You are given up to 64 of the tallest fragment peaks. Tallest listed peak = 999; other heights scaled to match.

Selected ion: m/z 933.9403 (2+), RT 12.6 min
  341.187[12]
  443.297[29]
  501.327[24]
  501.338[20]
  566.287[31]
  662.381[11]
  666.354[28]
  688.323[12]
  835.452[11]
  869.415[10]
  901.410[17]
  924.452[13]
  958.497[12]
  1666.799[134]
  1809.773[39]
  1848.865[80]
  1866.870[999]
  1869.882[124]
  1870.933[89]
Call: EAPAPEGEEGAEGEAPAKK
Match confidence: 60%
Competing matches: none in contention
Measured neutral mass: 1865.866 Da
Peak labels:
y(4)+: 443.297
y(17)+: 1666.799
y(18)++: 869.415
prec+: 1866.870

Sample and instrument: The sample under study is from Caulobacter vibrioides NA1000. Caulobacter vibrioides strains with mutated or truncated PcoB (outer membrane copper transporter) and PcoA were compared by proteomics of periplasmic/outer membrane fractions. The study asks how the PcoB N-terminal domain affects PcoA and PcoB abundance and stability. Experimental condition: strain: NA1000; medium: PYE. Digest: trypsin. The mass spectrometer was timsTOF Pro.